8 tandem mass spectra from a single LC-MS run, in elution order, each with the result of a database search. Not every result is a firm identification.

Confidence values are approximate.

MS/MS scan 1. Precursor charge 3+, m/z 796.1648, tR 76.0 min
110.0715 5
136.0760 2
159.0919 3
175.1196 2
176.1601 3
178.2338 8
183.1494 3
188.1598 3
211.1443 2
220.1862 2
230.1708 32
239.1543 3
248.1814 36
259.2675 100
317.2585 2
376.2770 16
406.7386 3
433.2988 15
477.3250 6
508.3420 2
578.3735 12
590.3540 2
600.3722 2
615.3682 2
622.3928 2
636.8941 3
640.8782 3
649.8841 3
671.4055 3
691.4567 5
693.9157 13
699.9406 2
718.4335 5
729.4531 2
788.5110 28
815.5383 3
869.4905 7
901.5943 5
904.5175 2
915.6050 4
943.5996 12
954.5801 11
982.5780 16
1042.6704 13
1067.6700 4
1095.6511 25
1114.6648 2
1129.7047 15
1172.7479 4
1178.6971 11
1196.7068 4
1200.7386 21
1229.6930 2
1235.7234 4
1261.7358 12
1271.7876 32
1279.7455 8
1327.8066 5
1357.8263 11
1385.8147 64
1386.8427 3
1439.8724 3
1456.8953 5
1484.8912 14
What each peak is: 376.2770 -> y(1) +K[+229.1629], 477.3250 -> y(2) +T, 578.3735 -> y(3) +T, 691.4567 -> y(4) +L, 788.5110 -> y(5) +P, 901.5943 -> y(6) +L, 943.5996 -> b(4), 1042.6704 -> b(5) +V, 1129.7047 -> b(6) +S, 1200.7386 -> b(7) +A, 1271.7876 -> b(8) +A, 1385.8147 -> b(9) +N, 1484.8912 -> b(10) +V, 915.6050 -> a(4), 1172.7479 -> a(7), 1357.8263 -> a(9), 1456.8953 -> a(10), 230.1708 -> whole tag
Top candidate: [+229.1629]-ENK[+229.1629]LVSAANVLPLTTK[+229.1629] isolated at M+1 (99%)
Modified residues: a TMT 6/10/11-plex tag on the N-terminus, a TMT 6/10/11-plex tag on K3 and a TMT 6/10/11-plex tag on K16
Chemical formula: C99[13C]12H192N23[15N]3O30
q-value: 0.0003
Precursor neutral mass: 2385.473 Da (M+1 peak)
Residues whose order the peaks leave open: E1-L4

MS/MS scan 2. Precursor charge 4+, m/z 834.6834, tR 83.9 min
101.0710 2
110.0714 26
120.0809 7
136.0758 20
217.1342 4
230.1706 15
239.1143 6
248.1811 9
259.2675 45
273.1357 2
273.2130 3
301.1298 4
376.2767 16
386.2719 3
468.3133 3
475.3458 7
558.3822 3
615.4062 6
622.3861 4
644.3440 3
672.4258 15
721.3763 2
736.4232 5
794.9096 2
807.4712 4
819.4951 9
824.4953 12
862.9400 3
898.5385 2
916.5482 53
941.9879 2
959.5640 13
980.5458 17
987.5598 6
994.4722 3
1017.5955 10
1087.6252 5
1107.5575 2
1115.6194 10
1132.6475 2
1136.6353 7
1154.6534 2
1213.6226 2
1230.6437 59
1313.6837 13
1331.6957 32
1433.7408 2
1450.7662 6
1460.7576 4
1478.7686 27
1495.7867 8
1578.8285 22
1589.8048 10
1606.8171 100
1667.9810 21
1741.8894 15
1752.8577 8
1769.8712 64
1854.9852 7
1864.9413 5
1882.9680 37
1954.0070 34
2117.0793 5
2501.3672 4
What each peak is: 376.2767 -> y(1) +K[+229.1629], 475.3458 -> y(2) +V, 622.3861 -> y(3) +M[+15.9949], 736.4232 -> y(5) +GG, 980.5458 -> y(7) +PF, 386.2719 -> b(1) +[+229.1629]-R, 824.4953 -> b(6), 987.5598 -> b(7) +Y, 1115.6194 -> b(8) +Q, 1230.6437 -> b(9) +D, 1331.6957 -> b(10) +T, 1478.7686 -> b(11) +F, 1606.8171 -> b(12) +Q, 1769.8712 -> b(13) +Y, 1882.9680 -> b(14) +L, 941.9879 -> b(14)^2, 1954.0070 -> b(15) +A, 2117.0793 -> b(16) +Y, 558.3822 -> y(3)-CH4SO, 615.4062 -> y(4)-CH4SO, 672.4258 -> y(5)-CH4SO, 819.4951 -> y(6)-CH4SO, 916.5482 -> y(7)-CH4SO, 1017.5955 -> y(8)-CH4SO, 1154.6534 -> y(9)-CH4SO, 468.3133 -> b(2)-NH3, 807.4712 -> b(6)-NH3, 1213.6226 -> b(9)-NH3, 1313.6837 -> b(10)-H2O, 1460.7576 -> b(11)-H2O, 1589.8048 -> b(12)-NH3, 794.9096 -> b(12)-H2O^2, 1752.8577 -> b(13)-NH3, 959.5640 -> a(7), 1087.6252 -> a(8), 1450.7662 -> a(11), 1578.8285 -> a(12), 1741.8894 -> a(13), 1854.9852 -> a(14), 239.1143 -> HT internal, 273.1357 -> YH-CO internal, 301.1298 -> YH internal, 101.0710 -> immonium Q, 110.0714 -> immonium H, 120.0809 -> immonium F, 136.0758 -> immonium Y, 230.1706 -> whole tag
Top candidate: [+229.1629]-RVPGANYQDTFQYLAYHTPFGGM[+15.9949]VK[+229.1629] isolated at M+1 (99%)
Modified residues: a TMT 6/10/11-plex tag on the N-terminus, oxidation on M23 and a TMT 6/10/11-plex tag on K25
Chemical formula: C148[13C]8H230N36[15N]2O41S
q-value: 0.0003
Precursor neutral mass: 3334.704 Da (M+1 peak)
Residues whose order the peaks leave open: V2-N6, H17-T18, P19-F20

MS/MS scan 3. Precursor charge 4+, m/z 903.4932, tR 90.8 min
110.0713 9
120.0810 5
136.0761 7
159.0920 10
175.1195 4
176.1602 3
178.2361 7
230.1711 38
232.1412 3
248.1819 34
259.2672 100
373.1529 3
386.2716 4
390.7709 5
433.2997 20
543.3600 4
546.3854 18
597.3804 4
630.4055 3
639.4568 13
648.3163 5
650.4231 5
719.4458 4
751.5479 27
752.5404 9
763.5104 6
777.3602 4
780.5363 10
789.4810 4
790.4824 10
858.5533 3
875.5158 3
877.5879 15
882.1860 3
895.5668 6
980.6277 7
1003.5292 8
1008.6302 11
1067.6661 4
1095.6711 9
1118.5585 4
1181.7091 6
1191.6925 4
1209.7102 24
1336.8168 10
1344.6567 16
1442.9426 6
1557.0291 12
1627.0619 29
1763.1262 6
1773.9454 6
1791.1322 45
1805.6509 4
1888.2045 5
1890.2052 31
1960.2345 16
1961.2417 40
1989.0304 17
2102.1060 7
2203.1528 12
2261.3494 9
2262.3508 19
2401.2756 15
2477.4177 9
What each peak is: 175.1195 -> y(1) +R, 232.1412 -> y(2) +G, 648.3163 -> y(5) +WTE, 777.3602 -> y(6) +E, 1003.5292 -> y(8) +LI, 1118.5585 -> y(9) +D, 1344.6567 -> y(11) +PE, 1989.0304 -> y(15), 2102.1060 -> y(16) +L, 2203.1528 -> y(17) +T, 2401.2756 -> y(19) +PT, 386.2716 -> b(1) +[+229.1629]-R, 780.5363 -> b(5), 390.7709 -> b(5)^2, 877.5879 -> b(6) +P, 1008.6302 -> b(7) +M, 1095.6711 -> b(8) +S, 1209.7102 -> b(9) +N, 650.4231 -> b(4)-NH3, 763.5104 -> b(5)-NH3, 1191.6925 -> b(9)-H2O, 752.5404 -> a(5), 1067.6661 -> a(8), 1181.7091 -> a(9), 159.0920 -> immonium W, 230.1711 -> whole tag
Top candidate: [+229.1629]-RPAILPMSNPTTLSEAK[+229.1629]PEDLIEWTEGR isolated at M+1 (99%)
Modified residues: a TMT 6/10/11-plex tag on the N-terminus and a TMT 6/10/11-plex tag on K17
Chemical formula: C154[13C]8H263N39[15N]2O49S
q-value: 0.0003
Precursor neutral mass: 3609.944 Da (M+1 peak)
Residues whose order the peaks leave open: P2-L5, P10-T11, S14-K17, P18-E19, W24-E26

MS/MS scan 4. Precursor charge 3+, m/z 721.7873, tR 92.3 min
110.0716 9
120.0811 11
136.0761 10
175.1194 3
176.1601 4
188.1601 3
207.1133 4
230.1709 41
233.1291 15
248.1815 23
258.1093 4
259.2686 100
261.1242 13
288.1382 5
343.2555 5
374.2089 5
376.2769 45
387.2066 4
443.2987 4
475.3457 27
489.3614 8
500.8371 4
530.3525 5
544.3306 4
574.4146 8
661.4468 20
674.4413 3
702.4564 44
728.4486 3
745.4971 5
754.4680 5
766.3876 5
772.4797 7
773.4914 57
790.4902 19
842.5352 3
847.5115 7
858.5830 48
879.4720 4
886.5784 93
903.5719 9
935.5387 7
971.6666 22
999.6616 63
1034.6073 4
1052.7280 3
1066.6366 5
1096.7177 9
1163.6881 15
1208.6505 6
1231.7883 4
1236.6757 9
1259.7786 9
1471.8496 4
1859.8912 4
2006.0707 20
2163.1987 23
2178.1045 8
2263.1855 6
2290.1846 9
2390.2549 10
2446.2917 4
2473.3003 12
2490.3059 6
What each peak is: 376.2769 -> y(1) +K[+229.1629], 475.3457 -> y(2) +V, 574.4146 -> y(3) +V, 661.4468 -> y(4) +S, 790.4902 -> y(5) +E, 903.5719 -> y(6) +I, 1066.6366 -> y(7) +Y, 1163.6881 -> y(8) +P, 702.4564 -> b(2) +[+229.1629]-K[+229.1629]D, 773.4914 -> b(3) +A, 886.5784 -> b(4) +L, 999.6616 -> b(5) +I, 1096.7177 -> b(6) +P, 1259.7786 -> b(7) +Y, 772.4797 -> y(5)-H2O, 745.4971 -> a(3), 858.5830 -> a(4), 971.6666 -> a(5), 1231.7883 -> a(7), 233.1291 -> PY-CO internal, 261.1242 -> PY internal, 374.2089 -> IPY internal, 136.0761 -> immonium Y, 230.1709 -> whole tag
Top candidate: [+229.1629]-K[+229.1629]DALIPYIESVVK[+229.1629] isolated at M+1 (99%)
Modified residues: a TMT 6/10/11-plex tag on the N-terminus, a TMT 6/10/11-plex tag on K1 and a TMT 6/10/11-plex tag on K13
Chemical formula: C93[13C]12H175N18[15N]3O26
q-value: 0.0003
Precursor neutral mass: 2162.340 Da (M+1 peak)
Residues whose order the peaks leave open: K1-D2

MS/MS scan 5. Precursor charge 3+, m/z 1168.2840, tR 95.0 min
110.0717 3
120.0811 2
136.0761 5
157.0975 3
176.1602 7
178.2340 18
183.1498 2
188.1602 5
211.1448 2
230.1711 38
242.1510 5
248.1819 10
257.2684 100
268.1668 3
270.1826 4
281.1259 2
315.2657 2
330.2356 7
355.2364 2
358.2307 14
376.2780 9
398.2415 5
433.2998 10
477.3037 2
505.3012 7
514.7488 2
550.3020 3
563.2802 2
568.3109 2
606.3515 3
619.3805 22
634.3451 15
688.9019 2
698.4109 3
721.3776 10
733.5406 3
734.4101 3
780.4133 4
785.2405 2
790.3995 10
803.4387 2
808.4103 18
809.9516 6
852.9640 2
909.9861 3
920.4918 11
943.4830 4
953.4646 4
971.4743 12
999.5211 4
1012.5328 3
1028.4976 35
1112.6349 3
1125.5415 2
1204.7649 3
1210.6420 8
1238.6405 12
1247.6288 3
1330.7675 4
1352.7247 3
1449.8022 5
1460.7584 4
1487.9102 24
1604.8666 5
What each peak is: 376.2780 -> y(1) +K[+229.1629], 433.2998 -> y(2) +G, 619.3805 -> y(3) +W, 734.4101 -> y(4) +D, 920.4918 -> y(5) +W, 1449.8022 -> y(8) +GK[+229.1629]D, 852.9640 -> y(11)^2 +SPA, 909.9861 -> y(12)^2 +N, 358.2307 -> b(1) +[+229.1629]-Q, 505.3012 -> b(2) +F, 634.3451 -> b(3) +E, 721.3776 -> b(4) +S, 808.4103 -> b(5) +S, 971.4743 -> b(6) +Y, 1028.4976 -> b(7) +G, 1125.5415 -> b(8) +P, 1238.6405 -> b(9) +L, 790.3995 -> b(5)-H2O, 953.4646 -> b(6)-H2O, 330.2356 -> a(1), 477.3037 -> a(2), 606.3515 -> a(3), 780.4133 -> a(5), 943.4830 -> a(6), 1210.6420 -> a(9), 183.1498 -> PL-CO internal, 211.1448 -> PL internal, 242.1510 -> LQ internal, 268.1668 -> GPL internal, 355.2364 -> LLQ internal, 698.4109 -> PAGK[+229.1629]D internal, 120.0811 -> immonium F, 136.0761 -> immonium Y, 230.1711 -> whole tag
Top candidate: [+229.1629]-QFESSYGPLLQFGNSPAGK[+229.1629]DWDWGK[+229.1629] isolated at M+1 (75%) or [+229.1629]-QFESSYGPLLQFGN[+0.9840]SPAGK[+229.1629]DWDWGK[+229.1629] (10%) or none of these (15%)
Precursor neutral mass: 3501.830 Da (M+1 peak)

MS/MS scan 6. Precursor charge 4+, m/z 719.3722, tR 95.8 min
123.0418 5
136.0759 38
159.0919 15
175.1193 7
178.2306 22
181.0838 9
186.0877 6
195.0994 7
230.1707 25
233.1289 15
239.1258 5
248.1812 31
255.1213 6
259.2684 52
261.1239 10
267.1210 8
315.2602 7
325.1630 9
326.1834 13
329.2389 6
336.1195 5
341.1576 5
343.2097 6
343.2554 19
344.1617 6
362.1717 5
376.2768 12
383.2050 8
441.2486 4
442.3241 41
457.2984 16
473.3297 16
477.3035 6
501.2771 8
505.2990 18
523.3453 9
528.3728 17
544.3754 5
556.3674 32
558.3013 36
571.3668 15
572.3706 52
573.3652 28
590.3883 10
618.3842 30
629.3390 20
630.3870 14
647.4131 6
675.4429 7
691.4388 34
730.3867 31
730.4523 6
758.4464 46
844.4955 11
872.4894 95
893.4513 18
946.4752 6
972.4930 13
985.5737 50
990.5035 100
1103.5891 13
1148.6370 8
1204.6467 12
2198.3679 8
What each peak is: 175.1193 -> y(1) +R, 343.2097 -> y(3) +PA, 501.2771 -> y(5) +GT, 558.3013 -> y(6) +G, 629.3390 -> y(7) +A, 730.3867 -> y(8) +T, 893.4513 -> y(9) +Y, 990.5035 -> y(10) +P, 1103.5891 -> y(11) +L, 1204.6467 -> y(12) +T, 343.2554 -> b(1) +[+229.1629]-I, 442.3241 -> b(2) +V, 573.3652 -> b(3) +M, 630.3870 -> b(4) +G, 758.4464 -> b(5) +Q, 872.4894 -> b(6) +N, 985.5737 -> b(7) +L, 1148.6370 -> b(8) +Y, 326.1834 -> y(3)-NH3, 972.4930 -> y(10)-H2O, 315.2602 -> a(1), 730.4523 -> a(5), 844.4955 -> a(6), 186.0877 -> GQ internal, 233.1289 -> PY-CO internal, 261.1239 -> PY internal, 336.1195 -> GYD internal, 344.1617 -> PYT-H2O internal, 362.1717 -> PYT internal, 136.0759 -> immonium Y, 159.0919 -> immonium W, 230.1707 -> whole tag
Top candidate: [+229.1629]-IVMGQNLYGYDWTLPYTAGGTPAR isolated at M+1 (99%)
Modified residues: a TMT 6/10/11-plex tag on the N-terminus
Chemical formula: C129[13C]4H198N31[15N]O37S
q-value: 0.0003
Precursor neutral mass: 2873.460 Da (M+1 peak)
Residues whose order the peaks leave open: G9-W12, G20-T21, P22-A23

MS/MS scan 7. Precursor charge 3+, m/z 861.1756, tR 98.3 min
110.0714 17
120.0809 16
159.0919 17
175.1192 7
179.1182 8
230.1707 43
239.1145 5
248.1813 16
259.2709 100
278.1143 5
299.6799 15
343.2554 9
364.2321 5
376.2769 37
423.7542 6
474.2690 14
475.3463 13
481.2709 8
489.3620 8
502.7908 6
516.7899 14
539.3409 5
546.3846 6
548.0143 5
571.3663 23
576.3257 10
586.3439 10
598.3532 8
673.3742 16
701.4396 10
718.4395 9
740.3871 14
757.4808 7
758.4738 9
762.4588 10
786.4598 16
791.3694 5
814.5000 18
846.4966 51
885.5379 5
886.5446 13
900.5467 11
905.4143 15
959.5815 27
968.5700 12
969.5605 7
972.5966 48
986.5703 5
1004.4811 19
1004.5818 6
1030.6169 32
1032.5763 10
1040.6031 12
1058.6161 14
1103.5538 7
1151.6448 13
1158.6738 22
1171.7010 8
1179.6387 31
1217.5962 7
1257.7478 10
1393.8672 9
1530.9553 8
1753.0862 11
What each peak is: 376.2769 -> y(1) +K[+229.1629], 489.3620 -> y(2) +L, 762.4588 -> y(5) +GSE, 972.5966 -> y(7) +PL, 343.2554 -> b(1) +[+229.1629]-I, 571.3663 -> b(3) +ID, 718.4395 -> b(4) +F, 846.4966 -> b(5) +Q, 959.5815 -> b(6) +I, 1030.6169 -> b(7) +A, 1158.6738 -> b(8) +Q, 1257.7478 -> b(9) +V, 110.0714 -> immonium H, 120.0809 -> immonium F, 230.1707 -> whole tag
Top candidate: [+229.1629]-IIDFQIAQVHTLPLGSELK[+229.1629] isolated at M+1 (99%)
Modified residues: a TMT 6/10/11-plex tag on the N-terminus and a TMT 6/10/11-plex tag on K19
Chemical formula: C114[13C]8H200N26[15N]2O32
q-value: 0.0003
Precursor neutral mass: 2580.505 Da (M+1 peak)
Residues whose order the peaks leave open: I2-D3, H10-L12, P13-L14, G15-E17

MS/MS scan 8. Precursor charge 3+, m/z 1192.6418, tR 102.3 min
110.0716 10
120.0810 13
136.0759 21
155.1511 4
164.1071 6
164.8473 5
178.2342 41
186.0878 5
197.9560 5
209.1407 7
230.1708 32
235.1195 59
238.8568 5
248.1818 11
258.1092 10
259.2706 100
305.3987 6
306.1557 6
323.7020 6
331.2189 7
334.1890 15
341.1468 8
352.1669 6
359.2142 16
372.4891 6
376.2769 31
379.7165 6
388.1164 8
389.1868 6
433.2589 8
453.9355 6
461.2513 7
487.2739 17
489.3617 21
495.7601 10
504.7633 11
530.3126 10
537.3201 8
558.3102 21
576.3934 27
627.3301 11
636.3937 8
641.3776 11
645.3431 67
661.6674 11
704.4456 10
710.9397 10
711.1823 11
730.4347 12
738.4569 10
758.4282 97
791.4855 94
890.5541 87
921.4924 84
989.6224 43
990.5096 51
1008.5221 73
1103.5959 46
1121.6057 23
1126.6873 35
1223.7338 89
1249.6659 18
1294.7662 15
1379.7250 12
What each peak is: 376.2769 -> y(1) +K[+229.1629], 489.3617 -> y(2) +L, 576.3934 -> y(3) +S, 704.4456 -> y(4) +Q, 791.4855 -> y(5) +S, 890.5541 -> y(6) +V, 989.6224 -> y(7) +V, 1126.6873 -> y(8) +H, 1223.7338 -> y(9) +P, 1294.7662 -> y(10) +A, 359.2142 -> b(1) +[+229.1629]-E, 487.2739 -> b(3) +AG, 558.3102 -> b(4) +A, 645.3431 -> b(5) +S, 758.4282 -> b(6) +L, 921.4924 -> b(7) +Y, 1008.5221 -> b(8) +S, 1121.6057 -> b(9) +L, 1249.6659 -> b(10) +Q, 627.3301 -> b(5)-H2O, 990.5096 -> b(8)-H2O, 1103.5959 -> b(9)-H2O, 331.2189 -> a(1), 530.3126 -> a(4), 730.4347 -> a(6), 186.0878 -> QG internal, 235.1195 -> PH internal, 258.1092 -> QE internal, 306.1557 -> APH internal, 334.1890 -> PHV internal, 352.1669 -> GFF internal, 433.2589 -> PHVV internal, 110.0716 -> immonium H, 120.0810 -> immonium F, 136.0759 -> immonium Y, 230.1708 -> whole tag
Top candidate: [+229.1629]-EAGASLYSLQEM[+15.9949]YQGFFLAPHVVSQSLK[+229.1629] isolated at M+1 (85%) or none of these (15%)
Modified residues: a TMT 6/10/11-plex tag on the N-terminus, oxidation on M12 and a TMT 6/10/11-plex tag on K28
Chemical formula: C158[13C]8H254N36[15N]2O47S
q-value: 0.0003
Precursor neutral mass: 3574.904 Da (M+1 peak)
Residues whose order the peaks leave open: A2-G3, E11-L18

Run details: The sample analysed here came from Bacillus subtilis PY79. The sample: strain: PY79; material: mature spores; extract: high pH reversed-phase peptide fraction; fraction: 7. Proteolysis: trypsin. Which instrument? Orbitrap Fusion.